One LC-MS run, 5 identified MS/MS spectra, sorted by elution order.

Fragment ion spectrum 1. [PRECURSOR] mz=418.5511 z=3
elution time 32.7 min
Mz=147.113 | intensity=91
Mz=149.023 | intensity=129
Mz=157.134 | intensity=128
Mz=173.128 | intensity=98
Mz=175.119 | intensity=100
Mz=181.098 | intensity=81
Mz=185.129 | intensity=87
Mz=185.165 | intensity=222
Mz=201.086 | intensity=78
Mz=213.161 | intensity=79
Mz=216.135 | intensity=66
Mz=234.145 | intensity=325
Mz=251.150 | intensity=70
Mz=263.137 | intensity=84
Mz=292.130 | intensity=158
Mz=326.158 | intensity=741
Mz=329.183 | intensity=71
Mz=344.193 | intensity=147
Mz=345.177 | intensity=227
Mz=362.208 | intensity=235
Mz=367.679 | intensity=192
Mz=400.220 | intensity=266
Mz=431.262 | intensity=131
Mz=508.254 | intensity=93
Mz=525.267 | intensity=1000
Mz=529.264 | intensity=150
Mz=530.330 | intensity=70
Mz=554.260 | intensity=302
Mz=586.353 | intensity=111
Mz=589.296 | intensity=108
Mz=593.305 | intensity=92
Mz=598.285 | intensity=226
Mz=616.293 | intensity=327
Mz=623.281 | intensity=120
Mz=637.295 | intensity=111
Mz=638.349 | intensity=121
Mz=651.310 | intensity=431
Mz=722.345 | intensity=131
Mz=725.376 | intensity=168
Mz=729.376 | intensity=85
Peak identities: y1 (147.113) | internal AE (201.086) | y2-H2O (216.135) | y2 (234.145) | y4^2 (263.137) | internal YQ (292.130) | b3 (329.183) | y3-H2O (344.193) | y3-NH3 (345.177) | y3 (362.208) | b4 (400.220) | y4 (525.267) | b5 (529.264) | b10^2 (554.260) | b6-H2O (598.285) | b6 (616.293) | y5 (638.349) | y6 (725.376) | b7 (729.376)
Match: KAEAESLYQSK
ID confidence: confident
Other candidates: none
PTMs: none | Molecular formula: C54H88N14O20 | Explained intensity: 55% | Bond coverage: 8 of 10 | Measured neutral mass: 1252.631 Da

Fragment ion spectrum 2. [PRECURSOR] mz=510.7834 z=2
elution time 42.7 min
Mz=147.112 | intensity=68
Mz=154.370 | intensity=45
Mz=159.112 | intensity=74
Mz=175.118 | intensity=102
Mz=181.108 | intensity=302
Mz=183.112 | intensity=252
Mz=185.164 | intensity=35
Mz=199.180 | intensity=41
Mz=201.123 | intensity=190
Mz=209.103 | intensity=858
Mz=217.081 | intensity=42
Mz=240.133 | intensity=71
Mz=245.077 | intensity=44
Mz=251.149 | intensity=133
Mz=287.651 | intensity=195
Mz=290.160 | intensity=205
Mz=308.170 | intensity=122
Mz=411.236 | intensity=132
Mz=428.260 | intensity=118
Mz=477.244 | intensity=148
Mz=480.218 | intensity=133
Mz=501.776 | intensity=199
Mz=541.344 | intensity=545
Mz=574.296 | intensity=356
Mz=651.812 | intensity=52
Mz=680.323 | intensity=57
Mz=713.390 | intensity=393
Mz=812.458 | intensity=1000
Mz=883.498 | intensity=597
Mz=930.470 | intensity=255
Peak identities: y1 (175.118) | a2 (181.108) | b2 (209.103) | b3-H2O (290.160) | b3 (308.170) | y4-NH3 (411.236) | y4 (428.260) | b5 (480.218) | p-H2O^2 (501.776) | y5 (541.344) | y7 (713.390) | y8 (812.458) | y9 (883.498)
Match: HAVGDIPGVR
ID confidence: confident
Other candidates: none
PTMs: none | Molecular formula: C44H73N15O13 | Explained intensity: 70% | Bond coverage: 6 of 9 | Measured neutral mass: 1019.552 Da

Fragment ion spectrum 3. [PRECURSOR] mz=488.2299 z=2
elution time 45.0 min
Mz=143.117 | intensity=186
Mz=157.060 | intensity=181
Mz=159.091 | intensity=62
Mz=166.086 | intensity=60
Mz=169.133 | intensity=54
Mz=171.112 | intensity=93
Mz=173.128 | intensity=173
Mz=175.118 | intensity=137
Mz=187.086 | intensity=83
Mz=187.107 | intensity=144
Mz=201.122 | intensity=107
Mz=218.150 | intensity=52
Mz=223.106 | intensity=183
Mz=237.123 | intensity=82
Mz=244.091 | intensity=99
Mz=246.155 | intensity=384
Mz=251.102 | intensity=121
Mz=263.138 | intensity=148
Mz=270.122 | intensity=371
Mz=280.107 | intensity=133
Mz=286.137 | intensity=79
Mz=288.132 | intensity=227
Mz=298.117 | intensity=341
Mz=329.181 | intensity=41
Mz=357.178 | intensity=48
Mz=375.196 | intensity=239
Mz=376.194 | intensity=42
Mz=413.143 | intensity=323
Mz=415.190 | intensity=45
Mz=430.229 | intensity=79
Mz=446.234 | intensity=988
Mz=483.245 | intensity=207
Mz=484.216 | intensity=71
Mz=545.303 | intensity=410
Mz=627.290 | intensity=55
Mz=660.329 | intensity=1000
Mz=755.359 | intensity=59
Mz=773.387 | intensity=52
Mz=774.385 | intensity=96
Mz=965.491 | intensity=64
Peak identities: internal VA-CO (143.117) | imm(W) (159.091) | internal VA (171.112) | y1 (175.118) | y2 (246.155) | internal DVA (286.137) | a2 (288.132) | b2-H2O (298.117) | y3 (375.196) | b3-H2O (413.143) | y7-NH3^2 (415.190) | y4 (446.234) | y5 (545.303) | y6 (660.329)
Match: EWDVAEAR
ID confidence: confident
Other candidates: none
PTMs: none | Molecular formula: C42H62N12O15 | Explained intensity: 62% | Bond coverage: 6 of 7 | Measured neutral mass: 974.445 Da

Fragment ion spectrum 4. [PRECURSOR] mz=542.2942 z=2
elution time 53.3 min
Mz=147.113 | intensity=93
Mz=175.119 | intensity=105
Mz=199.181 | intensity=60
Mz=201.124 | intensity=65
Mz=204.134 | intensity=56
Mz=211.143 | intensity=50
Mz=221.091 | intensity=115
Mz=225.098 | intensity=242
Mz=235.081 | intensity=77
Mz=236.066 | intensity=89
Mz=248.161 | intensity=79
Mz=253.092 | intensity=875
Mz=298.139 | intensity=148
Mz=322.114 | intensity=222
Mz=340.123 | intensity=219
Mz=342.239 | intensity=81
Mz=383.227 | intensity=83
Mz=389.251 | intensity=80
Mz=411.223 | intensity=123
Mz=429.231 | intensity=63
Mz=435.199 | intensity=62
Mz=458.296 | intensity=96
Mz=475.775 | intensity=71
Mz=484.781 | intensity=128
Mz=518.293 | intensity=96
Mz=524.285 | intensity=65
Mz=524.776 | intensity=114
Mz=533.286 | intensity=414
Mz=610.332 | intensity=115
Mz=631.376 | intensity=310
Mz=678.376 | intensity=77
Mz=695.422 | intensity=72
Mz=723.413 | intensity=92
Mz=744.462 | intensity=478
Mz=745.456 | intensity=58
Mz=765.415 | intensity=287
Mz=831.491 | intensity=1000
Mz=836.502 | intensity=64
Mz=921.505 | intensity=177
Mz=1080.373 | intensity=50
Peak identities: y1 (175.119) | internal SI (201.124) | a2 (225.098) | b2-H2O (235.081) | b2 (253.092) | b3-H2O (322.114) | b3 (340.123) | y3 (389.251) | b4-H2O (435.199) | y8-H2O^2 (475.775) | y8^2 (484.781) | y4 (518.293) | p-H2O^2 (533.286) | y5 (631.376) | y6 (744.462) | y7 (831.491)
Match: DHSIIETLR
ID confidence: confident
Other candidates: none
PTMs: none | Molecular formula: C46H78N14O16 | Explained intensity: 66% | Bond coverage: 7 of 8 | Measured neutral mass: 1082.574 Da

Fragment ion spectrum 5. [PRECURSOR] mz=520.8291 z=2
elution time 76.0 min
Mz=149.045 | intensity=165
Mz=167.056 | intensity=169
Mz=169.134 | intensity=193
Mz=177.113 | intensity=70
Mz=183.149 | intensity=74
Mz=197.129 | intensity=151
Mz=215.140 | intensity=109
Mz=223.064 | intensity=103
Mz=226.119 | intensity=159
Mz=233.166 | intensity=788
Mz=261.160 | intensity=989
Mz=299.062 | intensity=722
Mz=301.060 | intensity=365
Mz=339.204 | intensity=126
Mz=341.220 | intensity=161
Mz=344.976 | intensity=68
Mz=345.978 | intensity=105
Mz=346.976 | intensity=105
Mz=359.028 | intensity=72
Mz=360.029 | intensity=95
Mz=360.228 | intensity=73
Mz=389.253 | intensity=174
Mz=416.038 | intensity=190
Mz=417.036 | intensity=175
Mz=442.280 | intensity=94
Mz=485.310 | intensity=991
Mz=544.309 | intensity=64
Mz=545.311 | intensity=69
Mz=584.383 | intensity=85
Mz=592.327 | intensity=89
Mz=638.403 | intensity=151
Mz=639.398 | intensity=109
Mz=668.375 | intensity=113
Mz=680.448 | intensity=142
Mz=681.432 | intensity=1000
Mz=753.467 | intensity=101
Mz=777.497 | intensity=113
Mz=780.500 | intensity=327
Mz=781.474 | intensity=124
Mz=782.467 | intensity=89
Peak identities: internal VP-CO (169.134) | internal VP (197.129) | internal PQ (226.119) | a2 (233.166) | b2 (261.160) | internal PQL (339.204) | y6^2 (341.220) | b3 (360.228) | y4 (485.310) | y5 (584.383) | y6 (681.432) | y7 (780.500)
Match: IFVPVPQLK
ID confidence: confident
Other candidates: none
PTMs: none | Molecular formula: C52H85N11O11 | Explained intensity: 56% | Bond coverage: 4 of 8 | Measured neutral mass: 1039.644 Da

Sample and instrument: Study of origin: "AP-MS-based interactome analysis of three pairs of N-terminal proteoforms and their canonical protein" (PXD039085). Sampled organism(s): Homo sapiens. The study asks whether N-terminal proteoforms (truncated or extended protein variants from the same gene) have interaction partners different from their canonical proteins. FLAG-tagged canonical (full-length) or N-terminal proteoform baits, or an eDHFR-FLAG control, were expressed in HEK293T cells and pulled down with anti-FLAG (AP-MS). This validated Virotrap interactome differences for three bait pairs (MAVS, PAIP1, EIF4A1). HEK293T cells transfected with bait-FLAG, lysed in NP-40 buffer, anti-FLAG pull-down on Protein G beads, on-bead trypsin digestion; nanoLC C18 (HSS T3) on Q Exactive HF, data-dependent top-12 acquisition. Recorded for this sample: strain: HEK293T; material: cells (anti-FLAG pull-down from lysate); treatment: bait PAIP1-FLAG canonical (full-length). Digestion enzyme: trypsin. Setup: Q Exactive HF, HCD.